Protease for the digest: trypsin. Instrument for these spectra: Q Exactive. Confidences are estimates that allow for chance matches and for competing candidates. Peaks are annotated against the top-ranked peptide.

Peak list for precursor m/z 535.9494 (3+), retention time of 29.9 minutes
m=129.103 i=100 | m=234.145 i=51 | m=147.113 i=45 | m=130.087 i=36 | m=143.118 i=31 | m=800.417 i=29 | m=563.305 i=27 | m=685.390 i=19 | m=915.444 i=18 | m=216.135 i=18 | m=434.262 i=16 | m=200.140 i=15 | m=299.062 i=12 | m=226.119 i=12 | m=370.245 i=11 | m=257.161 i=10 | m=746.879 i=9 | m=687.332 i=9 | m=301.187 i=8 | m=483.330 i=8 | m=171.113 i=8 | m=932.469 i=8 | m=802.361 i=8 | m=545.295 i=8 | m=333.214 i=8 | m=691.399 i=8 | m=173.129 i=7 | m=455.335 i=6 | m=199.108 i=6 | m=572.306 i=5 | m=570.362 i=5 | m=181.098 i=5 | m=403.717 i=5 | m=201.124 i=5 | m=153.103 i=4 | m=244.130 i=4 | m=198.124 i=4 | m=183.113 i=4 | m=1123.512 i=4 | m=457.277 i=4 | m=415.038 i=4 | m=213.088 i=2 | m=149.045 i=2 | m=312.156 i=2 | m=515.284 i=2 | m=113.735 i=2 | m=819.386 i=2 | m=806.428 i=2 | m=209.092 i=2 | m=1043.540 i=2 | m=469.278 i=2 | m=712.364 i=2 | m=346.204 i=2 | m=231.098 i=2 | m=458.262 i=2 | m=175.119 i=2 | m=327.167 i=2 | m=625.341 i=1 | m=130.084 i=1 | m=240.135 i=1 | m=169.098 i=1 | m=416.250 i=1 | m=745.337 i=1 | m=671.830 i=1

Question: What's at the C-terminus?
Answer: K, lysine.

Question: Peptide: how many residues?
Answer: Length: 15 residues.

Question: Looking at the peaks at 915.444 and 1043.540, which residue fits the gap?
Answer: Observed difference: 128.096. Matching residue: lysine (K). Residue mass: 128.095.

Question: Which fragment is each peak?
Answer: {"y1 +K": 147.11, "y2 +S": 234.15, "y3 +V": 333.21, "y4 +T": 434.26, "y5 +E": 563.31, "y6 +K": 691.40, "y6²⁺": 346.20, "y7 +D": 806.43, "y7²⁺": 403.72, "y14²⁺": 746.88, "b2 +LG": 171.11, "b7": 685.39, "b8 +D": 800.42, "b9 +D": 915.44, "b10 +K": 1043.54, "y1-H2O": 129.10, "y1-NH3": 130.09, "y2-H2O": 216.14, "y4-H2O": 416.25, "y5-H2O": 545.30, "b2-H2O": 153.10, "a2": 143.12, "a3": 200.14, "int. LS-CO": 173.13, "int. LS-H2O": 183.11, "int. LS": 201.12, "int. ET-H2O": 213.09, "int. ET": 231.10, "int. DK": 244.13, "int. KLSE": 458.26}

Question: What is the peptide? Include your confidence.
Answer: LGGKLSEDDKETVSK 99%

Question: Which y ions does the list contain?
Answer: y1, y2, y3, y4, y5, y6, y7 and y14.

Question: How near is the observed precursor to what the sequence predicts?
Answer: Referenced to the computed m/z of 535.9492, the error is +0.4 ppm.